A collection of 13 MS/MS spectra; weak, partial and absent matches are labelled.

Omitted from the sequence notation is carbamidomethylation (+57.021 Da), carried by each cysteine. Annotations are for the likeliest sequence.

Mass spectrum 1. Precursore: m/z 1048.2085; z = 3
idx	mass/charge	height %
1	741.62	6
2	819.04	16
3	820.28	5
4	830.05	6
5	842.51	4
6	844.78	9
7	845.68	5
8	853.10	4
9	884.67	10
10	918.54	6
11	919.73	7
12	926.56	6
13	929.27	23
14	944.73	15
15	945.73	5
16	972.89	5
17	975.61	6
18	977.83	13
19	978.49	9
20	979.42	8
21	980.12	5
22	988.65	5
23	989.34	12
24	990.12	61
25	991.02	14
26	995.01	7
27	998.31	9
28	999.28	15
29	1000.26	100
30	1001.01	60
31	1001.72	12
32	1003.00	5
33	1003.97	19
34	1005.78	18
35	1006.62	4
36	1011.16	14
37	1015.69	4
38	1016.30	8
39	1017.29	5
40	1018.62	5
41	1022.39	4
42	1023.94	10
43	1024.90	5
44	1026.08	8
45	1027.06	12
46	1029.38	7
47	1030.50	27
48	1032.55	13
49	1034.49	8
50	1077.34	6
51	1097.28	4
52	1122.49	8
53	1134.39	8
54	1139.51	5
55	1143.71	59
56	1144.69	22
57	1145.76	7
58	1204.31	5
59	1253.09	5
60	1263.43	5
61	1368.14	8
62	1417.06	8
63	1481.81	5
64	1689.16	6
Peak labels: 918.54: y10; 1143.71: y12 +PK; 842.51: y17(2+); 926.56: y19(2+) +PA; 944.73: y28(3+); 1001.01: y30(3+) +PA; 1122.49: b11; 1000.26: b20(2+); 999.28: b31(3+); 1001.72: y21-H2O(2+); 1144.69: y12 13C
Candidate sequences:
* AAPAPAKEEEKPAPAPAKEDPKPAEAAASSSK via the M+1 peak | possible
Measured neutral mass: 3141.604 Da (M+1 peak)

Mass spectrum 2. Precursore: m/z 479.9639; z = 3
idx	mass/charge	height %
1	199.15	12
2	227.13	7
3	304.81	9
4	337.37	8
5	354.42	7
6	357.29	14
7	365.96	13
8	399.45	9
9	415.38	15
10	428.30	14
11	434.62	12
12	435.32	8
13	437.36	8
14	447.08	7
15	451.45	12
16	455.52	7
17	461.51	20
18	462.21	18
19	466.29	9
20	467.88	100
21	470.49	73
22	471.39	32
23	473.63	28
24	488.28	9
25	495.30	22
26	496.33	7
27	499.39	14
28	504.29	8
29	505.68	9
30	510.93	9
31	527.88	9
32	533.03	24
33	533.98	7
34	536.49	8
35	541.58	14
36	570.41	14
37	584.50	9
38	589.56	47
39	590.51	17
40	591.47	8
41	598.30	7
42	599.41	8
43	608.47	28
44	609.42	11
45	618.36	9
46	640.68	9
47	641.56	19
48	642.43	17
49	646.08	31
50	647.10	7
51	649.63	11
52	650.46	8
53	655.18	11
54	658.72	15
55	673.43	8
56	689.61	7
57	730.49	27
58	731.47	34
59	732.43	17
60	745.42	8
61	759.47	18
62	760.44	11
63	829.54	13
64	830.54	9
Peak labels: 536.49: y4; 673.43: y5 +H; 337.37: y5(2+); 730.49: y6 +G; 365.96: y6(2+); 829.54: y7 +V; 415.38: y7(2+); 495.30: b4; 608.47: b5 +L; 304.81: b5(2+); 451.45: b8(2+) +VGH; 533.03: b9(2+) +Y; 589.56: b10(2+) +L; 646.08: b11(2+) +L; 689.61: b6-H2O; 496.33: b4 13C; 609.42: b5 13C; 830.54: y7 13C
Candidate sequences:
* RPQLLVGHYLLK via the M+1 peak | confident
Matched intensity: 29%; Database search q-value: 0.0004; Measured neutral mass: 1436.870 Da (M+1 peak); Residues whose order the peaks leave open: R1-L4

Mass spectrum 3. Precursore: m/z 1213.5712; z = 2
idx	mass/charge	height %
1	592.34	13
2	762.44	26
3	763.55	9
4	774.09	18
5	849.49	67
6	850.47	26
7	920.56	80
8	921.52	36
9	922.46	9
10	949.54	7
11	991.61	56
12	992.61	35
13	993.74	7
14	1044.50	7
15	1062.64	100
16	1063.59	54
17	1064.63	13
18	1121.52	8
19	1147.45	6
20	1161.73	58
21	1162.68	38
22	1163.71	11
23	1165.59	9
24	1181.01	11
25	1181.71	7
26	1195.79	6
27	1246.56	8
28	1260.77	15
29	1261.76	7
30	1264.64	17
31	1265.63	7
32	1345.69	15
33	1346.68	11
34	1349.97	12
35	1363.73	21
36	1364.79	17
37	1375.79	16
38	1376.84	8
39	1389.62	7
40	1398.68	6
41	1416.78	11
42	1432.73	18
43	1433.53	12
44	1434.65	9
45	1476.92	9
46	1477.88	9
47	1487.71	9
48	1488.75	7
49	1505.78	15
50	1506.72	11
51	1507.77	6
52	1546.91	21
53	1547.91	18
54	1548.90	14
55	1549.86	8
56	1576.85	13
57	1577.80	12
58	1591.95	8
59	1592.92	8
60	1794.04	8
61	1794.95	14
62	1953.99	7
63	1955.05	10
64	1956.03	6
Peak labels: 592.34: y5; 762.44: y7 +GL; 849.49: y8 +S; 920.56: y9 +A; 991.61: y10 +A; 1062.64: y11 +A; 1161.73: y12 +V; 1260.77: y13 +V; 1375.79: y14 +D; 1476.92: y15 +T; 1591.95: y16 +D; 1794.04: y18 +SD; 1953.99: y19 +C; 949.54: b9; 1165.59: b11 +TD; 1264.64: b12 +V; 1363.73: b13 +V; 1505.78: b15 +AA; 1576.85: b16 +A; 1044.50: y11-H2O; 1147.45: b11-H2O; 1246.56: b12-H2O; 1345.69: b13-H2O; 1416.78: b14-H2O; 1487.71: b15-H2O; 763.55: y7 13C; 850.47: y8 13C; 921.52: y9 13C; 992.61: y10 13C; 1063.59: y11 13C; 1162.68: y12 13C; 1261.76: y13 13C; 1265.63: b12 13C; 1346.68: b13-H2O 13C; 1364.79: b13 13C; 1376.84: y14 13C; 1477.88: y15 13C; 1506.72: b15 13C; 1577.80: b16 13C; 1592.92: y16 13C; 1955.05: y19 13C
Candidate sequences:
* IASSLCSDDTDVVAAASGLCSGIR via the M+1 peak | confident
Matched intensity: 78%; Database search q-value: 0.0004; Measured neutral mass: 2425.128 Da (M+1 peak); Residues whose order the peaks leave open: I1-L5, S7-D8, G18-L19, C20-R24

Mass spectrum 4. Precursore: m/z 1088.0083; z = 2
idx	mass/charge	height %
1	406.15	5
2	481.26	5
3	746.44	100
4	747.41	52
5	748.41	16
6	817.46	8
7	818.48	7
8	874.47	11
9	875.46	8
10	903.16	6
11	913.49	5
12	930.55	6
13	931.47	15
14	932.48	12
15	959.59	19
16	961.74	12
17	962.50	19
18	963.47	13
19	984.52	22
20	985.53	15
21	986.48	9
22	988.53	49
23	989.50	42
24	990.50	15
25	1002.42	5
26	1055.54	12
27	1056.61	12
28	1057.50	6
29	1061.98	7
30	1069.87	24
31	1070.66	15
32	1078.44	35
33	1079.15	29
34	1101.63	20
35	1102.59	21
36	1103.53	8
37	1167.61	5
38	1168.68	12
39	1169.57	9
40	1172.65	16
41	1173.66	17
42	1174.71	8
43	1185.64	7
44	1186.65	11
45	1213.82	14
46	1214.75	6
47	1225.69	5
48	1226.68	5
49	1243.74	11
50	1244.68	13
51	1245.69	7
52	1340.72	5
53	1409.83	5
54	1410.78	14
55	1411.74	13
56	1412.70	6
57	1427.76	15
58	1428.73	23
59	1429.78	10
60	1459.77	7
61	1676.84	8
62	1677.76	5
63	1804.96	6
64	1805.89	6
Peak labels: 406.15: y4; 746.44: y8; 817.46: y9 +A; 874.47: y10 +G; 988.53: y12 +GG; 1101.63: y13 +L; 1172.65: y14 +A; 1459.77: y17 +SQ[Deamidated]A; 1676.84: y19 +GC; 1804.96: y21 +GA; 903.16: y21(2+); 959.59: y22(2+) +L; 1002.42: b10; 1186.65: b12 +AL; 1428.73: b16; 481.26: b5-NH3; 984.52: b10-H2O; 1055.54: b11-H2O; 1168.68: b12-H2O; 1340.72: b15-NH3; 1410.78: b16-H2O; 931.47: b9 or y11; 1243.74: y15 or b13; 1078.44: precursor-H2O(2+); 747.41: y8 13C; 875.46: y10 13C; 1429.78: b16 13C; 1677.76: y19 13C; 1805.89: y21 13C
Candidate sequences:
* QQLGAGCSQ[Deamidated]AALGGGAPGGEGSSR via the M+1 peak | probable
* QQLGAGCSQAALGGGAPGGEGSSR via the M+2 peak | unlikely
The extra dalton could be deamidation or an isotope peak.
Matched intensity: 54%; Measured neutral mass: 2174.002 Da (M+1 peak); Residues whose order the peaks leave open: G4-A5, G6-C7, S8-A10, P17-E20, G21-R24

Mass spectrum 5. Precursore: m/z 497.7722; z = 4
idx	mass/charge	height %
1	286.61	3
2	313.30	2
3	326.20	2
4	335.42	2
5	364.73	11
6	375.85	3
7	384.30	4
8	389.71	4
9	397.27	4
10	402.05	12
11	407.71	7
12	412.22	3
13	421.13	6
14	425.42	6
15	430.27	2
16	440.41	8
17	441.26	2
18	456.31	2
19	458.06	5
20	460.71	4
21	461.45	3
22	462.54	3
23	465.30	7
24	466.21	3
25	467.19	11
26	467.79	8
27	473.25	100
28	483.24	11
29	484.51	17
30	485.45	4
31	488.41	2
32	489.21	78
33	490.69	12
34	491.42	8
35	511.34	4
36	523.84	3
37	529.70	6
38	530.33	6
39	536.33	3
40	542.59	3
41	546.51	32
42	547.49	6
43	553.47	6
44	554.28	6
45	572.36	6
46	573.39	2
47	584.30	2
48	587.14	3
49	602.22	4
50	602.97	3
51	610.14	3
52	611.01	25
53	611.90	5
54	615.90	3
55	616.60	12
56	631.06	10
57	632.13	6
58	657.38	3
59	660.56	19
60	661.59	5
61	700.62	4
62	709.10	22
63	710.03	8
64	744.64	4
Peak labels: 440.41: y3 +HKR; 511.34: y4 +A; 489.21: y10(2+); 546.51: y11(2+) +N; 364.73: y11(3+); 611.01: y12(2+) +E; 660.56: y13(2+) +V; 709.10: y14(2+) +P; 473.25: y14(3+); 572.36: b7; 483.24: b6-H2O; 441.26: y3 13C; 573.39: b7 13C
Candidate sequences:
* AASTAVAPVENGAAPAVAHKR | confident
Matched intensity: 55%; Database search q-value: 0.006; Measured neutral mass: 1987.060 Da; Residues whose order the peaks leave open: A1-A7, G12-V17, H19-R21

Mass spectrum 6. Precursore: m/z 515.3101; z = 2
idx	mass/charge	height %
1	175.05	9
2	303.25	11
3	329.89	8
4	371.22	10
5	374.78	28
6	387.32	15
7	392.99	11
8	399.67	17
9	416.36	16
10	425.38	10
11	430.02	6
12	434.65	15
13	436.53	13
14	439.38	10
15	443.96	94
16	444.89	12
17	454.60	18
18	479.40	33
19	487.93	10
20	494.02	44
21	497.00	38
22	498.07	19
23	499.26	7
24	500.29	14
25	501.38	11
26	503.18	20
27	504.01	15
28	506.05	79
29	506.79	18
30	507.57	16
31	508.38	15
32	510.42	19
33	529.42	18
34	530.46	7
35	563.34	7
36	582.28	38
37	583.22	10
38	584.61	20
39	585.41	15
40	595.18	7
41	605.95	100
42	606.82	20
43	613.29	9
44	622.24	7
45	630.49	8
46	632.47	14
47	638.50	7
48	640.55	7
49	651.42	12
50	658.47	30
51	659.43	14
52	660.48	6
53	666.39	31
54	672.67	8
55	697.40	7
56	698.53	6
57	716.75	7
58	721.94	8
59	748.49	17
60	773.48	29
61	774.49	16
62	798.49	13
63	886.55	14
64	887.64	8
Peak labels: 175.05: y1 +R; 303.25: y2 +K; 416.36: y3 +L; 529.42: y4 +L; 658.47: y5 +E; 329.89: y5(2+); 773.48: y6 +D; 387.32: y6(2+); 886.55: y7 +L; 443.96: y7(2+); 479.40: y8(2+) +A; 371.22: b4; 500.29: b5 +E; 613.29: b6 +L; 640.55: y5-H2O; 595.18: b6-H2O; 506.05: precursor-H2O(2+); 530.46: y4 13C; 659.43: y5 13C; 774.49: y6 13C; 887.64: y7 13C
Candidate sequences:
* AALDELLKR via the M+1 peak | confident
Matched intensity: 38%; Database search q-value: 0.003; Measured neutral mass: 1028.606 Da (M+1 peak); Residues whose order the peaks leave open: none

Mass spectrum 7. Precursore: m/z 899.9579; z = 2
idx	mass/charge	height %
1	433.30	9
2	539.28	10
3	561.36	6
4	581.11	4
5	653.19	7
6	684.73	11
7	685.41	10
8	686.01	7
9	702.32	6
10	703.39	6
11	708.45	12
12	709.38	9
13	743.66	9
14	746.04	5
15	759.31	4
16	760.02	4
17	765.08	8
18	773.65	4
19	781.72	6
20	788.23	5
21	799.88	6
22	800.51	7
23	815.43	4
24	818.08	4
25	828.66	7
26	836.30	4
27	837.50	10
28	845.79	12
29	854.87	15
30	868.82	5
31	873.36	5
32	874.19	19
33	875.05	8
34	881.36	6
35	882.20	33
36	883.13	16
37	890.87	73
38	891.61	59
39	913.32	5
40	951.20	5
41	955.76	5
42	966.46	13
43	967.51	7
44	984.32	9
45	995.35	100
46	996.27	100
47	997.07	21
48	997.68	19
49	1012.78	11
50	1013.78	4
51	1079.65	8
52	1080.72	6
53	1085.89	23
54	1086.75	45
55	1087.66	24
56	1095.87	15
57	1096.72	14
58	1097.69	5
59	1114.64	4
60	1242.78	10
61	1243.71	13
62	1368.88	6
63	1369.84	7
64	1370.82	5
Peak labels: 433.30: y4; 561.36: y5 +K; 708.45: y6 +F; 837.50: y7 +E; 966.46: y8 +E; 1079.65: y9 +L; 1242.78: y10 +Y; 743.66: y12(2+) +NE; 539.28: b5-NH3; 702.32: b6-NH3; 815.43: b7-NH3; 890.87: precursor-H2O(2+); 967.51: y8 13C; 1080.72: y9 13C
Candidate sequences:
* QAINEYLEEFKSQAK via the M+1 peak | confident
Matched intensity: 20%; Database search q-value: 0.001; Measured neutral mass: 1797.901 Da (M+1 peak); Residues whose order the peaks leave open: Q1-I3, N4-E5, S12-K15

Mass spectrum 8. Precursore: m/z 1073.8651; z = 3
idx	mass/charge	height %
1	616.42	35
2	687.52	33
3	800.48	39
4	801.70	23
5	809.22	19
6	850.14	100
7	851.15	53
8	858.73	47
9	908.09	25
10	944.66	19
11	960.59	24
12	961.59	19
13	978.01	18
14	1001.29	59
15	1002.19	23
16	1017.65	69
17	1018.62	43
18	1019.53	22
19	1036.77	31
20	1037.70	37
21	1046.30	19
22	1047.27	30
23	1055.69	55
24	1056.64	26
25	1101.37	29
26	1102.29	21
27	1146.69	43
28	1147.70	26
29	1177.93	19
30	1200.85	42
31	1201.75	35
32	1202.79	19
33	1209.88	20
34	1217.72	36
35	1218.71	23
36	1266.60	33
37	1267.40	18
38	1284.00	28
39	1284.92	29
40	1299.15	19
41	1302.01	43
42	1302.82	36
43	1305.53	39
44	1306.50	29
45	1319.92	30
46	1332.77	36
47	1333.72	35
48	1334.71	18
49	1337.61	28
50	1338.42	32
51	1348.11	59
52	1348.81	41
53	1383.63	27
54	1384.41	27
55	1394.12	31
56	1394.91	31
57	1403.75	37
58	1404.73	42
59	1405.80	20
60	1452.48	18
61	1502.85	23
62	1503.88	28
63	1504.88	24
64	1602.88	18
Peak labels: 616.42: y6; 687.52: y7 +A; 800.48: y8 +L; 960.59: y9 +C; 1017.65: y10 +G; 1146.69: y11 +E; 1217.72: y12 +A; 1332.77: y13 +D; 1403.75: y14 +A; 1502.85: y15 +V; 1284.00: y26(2+); 1348.11: y28(2+) +GA; 1383.63: y29(2+) +A; 809.22: b17(2+); 858.73: b18(2+) +V; 908.09: b19(2+) +V; 1001.29: b21(2+) +AD; 1036.77: b22(2+) +A; 1101.37: b23(2+) +E; 1209.88: b25(2+) +GC; 1266.60: b26(2+) +L; 1302.01: b27(2+) +A; 1337.61: b28(2+) +A; 1394.12: b29(2+) +L; 1200.85: b25-H2O(2+); 961.59: y9 13C; 1018.62: y10 13C; 1147.70: y11 13C; 1218.71: y12 13C; 1333.72: y13 13C
Candidate sequences:
* LPELAGAGEEGAPSHTVVVADAEGCLAALDAAR via the M+2 peak | confident
Matched intensity: 51%; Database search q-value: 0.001; Measured neutral mass: 3218.573 Da (M+2 peak); Residues whose order the peaks leave open: L1-L4, G6-A7, G8-V17, D30-R33

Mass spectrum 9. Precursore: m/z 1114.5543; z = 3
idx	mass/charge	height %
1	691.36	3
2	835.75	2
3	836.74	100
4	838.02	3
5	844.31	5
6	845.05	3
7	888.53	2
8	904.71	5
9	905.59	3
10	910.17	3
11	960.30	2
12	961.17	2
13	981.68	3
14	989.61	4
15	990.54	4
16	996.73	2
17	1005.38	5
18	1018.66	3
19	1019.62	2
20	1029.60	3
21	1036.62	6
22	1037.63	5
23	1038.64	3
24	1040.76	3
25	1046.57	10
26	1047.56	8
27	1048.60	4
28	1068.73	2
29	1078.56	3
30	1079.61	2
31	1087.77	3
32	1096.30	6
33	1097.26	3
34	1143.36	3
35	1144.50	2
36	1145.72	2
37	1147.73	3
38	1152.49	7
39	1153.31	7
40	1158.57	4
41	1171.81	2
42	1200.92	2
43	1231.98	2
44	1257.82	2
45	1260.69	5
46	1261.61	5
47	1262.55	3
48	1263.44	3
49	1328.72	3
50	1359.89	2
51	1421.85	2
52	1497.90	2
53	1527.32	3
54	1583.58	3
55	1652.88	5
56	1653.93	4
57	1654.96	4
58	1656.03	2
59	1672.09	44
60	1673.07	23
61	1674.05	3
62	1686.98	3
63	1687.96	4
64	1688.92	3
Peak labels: 888.53: y7; 989.61: y8 +T; 1046.57: y9 +G; 1145.72: y10 +V; 1260.69: y11 +D; 1359.89: y12 +V; 1686.98: y15 +PVM; 1036.62: b10; 1652.88: b16; 1029.60: y9-NH3; 1018.66: b10-H2O; 1019.62: b10-H2O 13C; 1047.56: y9 13C; 1653.93: b16 13C
Candidate sequences:
* ISLYTACGGISPSITMPVMVDVGTDNEELLR via the M+3 peak | probable
Matched intensity: 15%; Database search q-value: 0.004; Measured neutral mass: 3340.641 Da (M+3 peak); Residues whose order the peaks leave open: I1-I10, S11-M16, P17-M19, D25-R31

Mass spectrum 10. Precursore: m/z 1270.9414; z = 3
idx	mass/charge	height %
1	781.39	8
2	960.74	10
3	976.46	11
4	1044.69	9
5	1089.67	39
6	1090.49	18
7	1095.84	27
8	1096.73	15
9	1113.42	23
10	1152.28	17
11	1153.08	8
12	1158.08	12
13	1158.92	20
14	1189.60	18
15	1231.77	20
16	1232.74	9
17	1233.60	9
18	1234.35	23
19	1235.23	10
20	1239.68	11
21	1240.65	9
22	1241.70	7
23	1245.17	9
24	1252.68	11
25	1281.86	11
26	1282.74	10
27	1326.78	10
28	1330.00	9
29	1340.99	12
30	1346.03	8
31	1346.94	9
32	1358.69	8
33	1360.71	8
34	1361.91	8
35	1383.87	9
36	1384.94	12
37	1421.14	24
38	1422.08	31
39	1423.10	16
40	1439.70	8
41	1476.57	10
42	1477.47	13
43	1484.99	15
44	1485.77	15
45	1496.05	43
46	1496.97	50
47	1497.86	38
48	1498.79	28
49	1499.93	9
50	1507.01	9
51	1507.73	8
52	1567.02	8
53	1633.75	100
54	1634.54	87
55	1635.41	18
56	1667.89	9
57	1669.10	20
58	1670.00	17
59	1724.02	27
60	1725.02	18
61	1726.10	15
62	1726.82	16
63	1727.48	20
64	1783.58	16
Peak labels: 960.74: y17(2+); 1234.35: y22(2+); 1421.14: y25(2+) +CTL; 1089.67: y29(3+); 1113.42: y30(3+) +A; 1726.82: y31(2+) +D; 1783.58: y32(2+) +I; 1360.71: b25(2+); 1633.75: y29(2+) or b29(2+)
Candidate sequences:
* LMIDAPSLQCTLYLGN[Deamidated]VTQDDDAALREEMEALGR via the M+1 peak | possible
* LMIDAPSLQCTLYLGNVTQ[Deamidated]DDDAALREEMEALGR via the M+1 peak | unlikely
* LMIDAPSLQ[Deamidated]CTLYLGNVTQDDDAALREEMEALGR via the M+1 peak | unlikely
Measured neutral mass: 3809.802 Da (M+1 peak)

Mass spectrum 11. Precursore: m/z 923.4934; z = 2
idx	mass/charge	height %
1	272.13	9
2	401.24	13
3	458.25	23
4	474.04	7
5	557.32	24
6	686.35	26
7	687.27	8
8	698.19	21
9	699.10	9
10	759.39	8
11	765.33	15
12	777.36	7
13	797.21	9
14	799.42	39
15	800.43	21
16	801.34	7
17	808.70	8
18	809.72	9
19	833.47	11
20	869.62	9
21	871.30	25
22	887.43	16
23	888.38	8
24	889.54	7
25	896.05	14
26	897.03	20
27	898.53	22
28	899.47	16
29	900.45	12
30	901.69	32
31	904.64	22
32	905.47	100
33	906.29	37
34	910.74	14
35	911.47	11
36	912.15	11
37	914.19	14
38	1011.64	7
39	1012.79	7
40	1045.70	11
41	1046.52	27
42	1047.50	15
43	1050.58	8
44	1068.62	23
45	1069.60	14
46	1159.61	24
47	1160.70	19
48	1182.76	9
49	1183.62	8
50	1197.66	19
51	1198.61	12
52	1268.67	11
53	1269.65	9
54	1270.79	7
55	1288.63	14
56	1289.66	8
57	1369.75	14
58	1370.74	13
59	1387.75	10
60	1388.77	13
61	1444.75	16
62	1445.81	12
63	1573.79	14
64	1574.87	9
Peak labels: 272.13: y2 +PR; 401.24: y3 +E; 557.32: y5 +VG; 686.35: y6 +E; 799.42: y7 +L; 898.53: y8 +V; 1011.64: y9 +L; 1068.62: y10 +G; 1197.66: y11 +E; 1268.67: y12 +A; 1369.75: y13 +T; 777.36: b7; 1046.52: b10 +GLV; 1159.61: b11 +L; 1288.63: b12 +E; 1387.75: b13 +V; 1444.75: b14 +G; 1573.79: b15 +E; 1050.58: y10-H2O; 759.39: b7-H2O; 458.25: y4 or b4-H2O; 914.19: precursor-H2O(2+); 687.27: y6 13C; 800.43: y7 13C; 899.47: y8 13C; 1047.50: b10 13C; 1069.60: y10 13C; 1160.70: b11 13C; 1198.61: y11 13C; 1269.65: y12 13C; 1289.66: b12 13C; 1445.81: b14 13C; 1574.87: b15 13C
Candidate sequences:
* YAIQTAEGLVLEVGEPR via the M+1 peak | confident
Matched intensity: 51%; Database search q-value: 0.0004; Measured neutral mass: 1844.972 Da (M+1 peak); Residues whose order the peaks leave open: Y1-Q4, P16-R17

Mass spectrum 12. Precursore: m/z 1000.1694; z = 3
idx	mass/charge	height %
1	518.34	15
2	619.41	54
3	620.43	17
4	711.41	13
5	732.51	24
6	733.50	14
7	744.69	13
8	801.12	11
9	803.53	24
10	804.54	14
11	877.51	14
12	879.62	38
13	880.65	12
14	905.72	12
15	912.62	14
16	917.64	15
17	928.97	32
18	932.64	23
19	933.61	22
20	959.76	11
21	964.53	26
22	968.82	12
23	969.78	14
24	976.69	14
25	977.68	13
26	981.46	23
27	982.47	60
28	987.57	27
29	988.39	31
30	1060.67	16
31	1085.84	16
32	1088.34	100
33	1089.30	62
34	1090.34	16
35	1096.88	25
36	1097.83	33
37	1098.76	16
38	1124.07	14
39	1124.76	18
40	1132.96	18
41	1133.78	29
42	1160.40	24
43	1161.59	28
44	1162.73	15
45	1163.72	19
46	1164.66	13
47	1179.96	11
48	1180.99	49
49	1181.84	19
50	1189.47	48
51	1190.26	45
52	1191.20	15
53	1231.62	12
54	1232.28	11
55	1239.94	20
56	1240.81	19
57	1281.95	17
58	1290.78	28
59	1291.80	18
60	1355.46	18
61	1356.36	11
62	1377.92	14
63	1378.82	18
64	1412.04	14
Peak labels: 518.34: y4; 619.41: y5 +T; 732.51: y6 +I; 803.53: y7 +A; 932.64: y8 +E; 1060.67: y9 +Q; 1161.59: y10 +T; 1290.78: y11 +E; 968.82: b17(2+); 1189.47: b21(2+); 1239.94: b22(2+) +T; 801.12: b14-H2O(2+); 620.43: y5 13C; 733.50: y6 13C; 1162.73: y10 13C; 1291.80: y11 13C
Candidate sequences:
* QFFPFHLIDAMGTLSETQEAITTELR via the M+3 peak | probable
Matched intensity: 25%; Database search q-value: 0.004; Measured neutral mass: 2997.486 Da (M+3 peak); Residues whose order the peaks leave open: Q1-S15, T23-R26

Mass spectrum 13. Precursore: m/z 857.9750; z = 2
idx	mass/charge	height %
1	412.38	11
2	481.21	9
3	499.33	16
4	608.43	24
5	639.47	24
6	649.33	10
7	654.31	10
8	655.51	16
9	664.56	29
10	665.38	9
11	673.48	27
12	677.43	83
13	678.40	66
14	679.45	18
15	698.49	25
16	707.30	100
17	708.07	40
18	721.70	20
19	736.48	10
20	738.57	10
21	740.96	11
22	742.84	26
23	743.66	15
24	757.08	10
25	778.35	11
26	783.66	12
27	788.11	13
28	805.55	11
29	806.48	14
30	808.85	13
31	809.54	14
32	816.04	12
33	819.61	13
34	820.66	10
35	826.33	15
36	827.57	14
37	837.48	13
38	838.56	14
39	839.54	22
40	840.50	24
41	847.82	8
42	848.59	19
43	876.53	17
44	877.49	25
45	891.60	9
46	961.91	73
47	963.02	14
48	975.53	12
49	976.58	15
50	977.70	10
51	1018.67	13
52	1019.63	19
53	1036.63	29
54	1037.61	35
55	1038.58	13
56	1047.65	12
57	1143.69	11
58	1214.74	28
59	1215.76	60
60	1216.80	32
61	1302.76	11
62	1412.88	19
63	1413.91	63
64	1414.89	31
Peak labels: 412.38: y4; 677.43: y7 +PPA; 806.48: y8 +Q[Deamidated]; 877.49: y9 +A; 976.58: y10 +V; 1047.65: y11 +A; 1215.76: y13 +PA; 608.43: y13(2+); 1413.91: y15 +PT; 707.30: y15(2+); 499.33: b6; 738.57: b9 +PAA; 837.48: b10 +V; 1037.61: b12 +AQ[Deamidated]; 1302.76: b15 +PPA; 481.21: b6-H2O; 649.33: b8-H2O; 1019.63: b12-H2O; 1214.74: b14-NH3; 639.47: a8; 809.54: a10; 848.59: precursor-H2O(2+); 977.70: y10 13C; 1038.58: b12 13C; 1216.80: y13 13C; 1414.89: y15 13C
Candidate sequences:
* GTAAPTPAAVAQ[Deamidated]PPAPAPK via the M+1 peak | probable
Matched intensity: 49%; Measured neutral mass: 1713.935 Da (M+1 peak); Residues whose order the peaks leave open: G1-A4, P5-T6, P7-A8, P13-A15, P16-K19

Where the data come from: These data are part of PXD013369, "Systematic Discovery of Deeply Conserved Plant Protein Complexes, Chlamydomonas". Origin (species): Chlamydomonas reinhardtii. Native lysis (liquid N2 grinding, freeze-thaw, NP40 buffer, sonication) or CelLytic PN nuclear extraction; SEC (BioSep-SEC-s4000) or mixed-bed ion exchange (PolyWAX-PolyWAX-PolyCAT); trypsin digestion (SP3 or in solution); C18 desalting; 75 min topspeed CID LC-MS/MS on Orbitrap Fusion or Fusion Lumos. Protease for the digest: trypsin. Fragments were measured at unit resolution, so match them within 0.5 m/z.